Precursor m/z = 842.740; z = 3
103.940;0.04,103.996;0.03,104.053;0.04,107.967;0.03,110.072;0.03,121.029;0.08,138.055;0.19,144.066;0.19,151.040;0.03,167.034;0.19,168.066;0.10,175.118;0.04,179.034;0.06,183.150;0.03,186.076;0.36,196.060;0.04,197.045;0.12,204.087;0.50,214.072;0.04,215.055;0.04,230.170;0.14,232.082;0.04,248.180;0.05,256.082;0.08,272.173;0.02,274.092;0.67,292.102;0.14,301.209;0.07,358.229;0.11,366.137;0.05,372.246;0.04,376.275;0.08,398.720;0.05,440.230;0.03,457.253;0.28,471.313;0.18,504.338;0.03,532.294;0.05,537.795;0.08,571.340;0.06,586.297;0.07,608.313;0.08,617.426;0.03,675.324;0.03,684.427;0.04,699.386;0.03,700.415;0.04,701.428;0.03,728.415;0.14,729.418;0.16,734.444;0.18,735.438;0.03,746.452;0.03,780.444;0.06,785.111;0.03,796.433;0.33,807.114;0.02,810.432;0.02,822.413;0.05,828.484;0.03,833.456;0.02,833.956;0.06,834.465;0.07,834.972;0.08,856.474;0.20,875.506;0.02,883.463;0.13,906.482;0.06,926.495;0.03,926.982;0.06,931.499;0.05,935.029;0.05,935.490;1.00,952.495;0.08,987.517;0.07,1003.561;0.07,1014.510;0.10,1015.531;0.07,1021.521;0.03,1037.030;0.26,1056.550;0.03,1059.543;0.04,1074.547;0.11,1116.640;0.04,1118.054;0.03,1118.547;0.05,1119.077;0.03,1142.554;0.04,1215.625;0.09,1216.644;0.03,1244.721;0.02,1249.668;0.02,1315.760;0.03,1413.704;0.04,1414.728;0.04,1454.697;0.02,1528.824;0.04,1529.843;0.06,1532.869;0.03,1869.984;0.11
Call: [TMT6plex]-ASSGPVQMSPLEPQGR and O-linked sugar of composition HexNAc1Hex1NeuAc1 (+656.228 Da), position not fixed by the fragments
Est. probability: 90%
Neutral mass: 2525.198 Da
Peak assignments:
104.053: imm. M
138.055: oxonium HexNAc fragment
144.066: oxonium HexNAc fragment
168.066: oxonium HexNAc-2H2O
175.118: y1
186.076: oxonium HexNAc-H2O
204.087: oxonium HexNAc
230.170: tag ion
274.092: oxonium NeuAc-H2O
292.102: oxonium NeuAc
301.209: b1
366.137: oxonium HexHexNAc
398.720: y7 2+
440.230: y4-NH3
457.253: y4
532.294: b4
586.297: y5
699.386: y6
728.415: b6
796.433: y7
828.484: a7
856.474: b7
883.463: y8
935.490: Y0 2+
987.517: b8
1014.510: y9
1037.030: Y1 2+
1074.547: b9
1142.554: y10
1869.984: Y0

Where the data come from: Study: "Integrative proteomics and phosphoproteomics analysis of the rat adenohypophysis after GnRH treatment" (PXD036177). Source organism: Rattus norvegicus. Conditions of this sample: material: adenohypophysis; multiplexed conditions: negative control and GnRH (gonadorelin) treated. Enzyme used for proteolysis: trypsin. The instrument was Q Exactive HF, and the fragmentation method was HCD.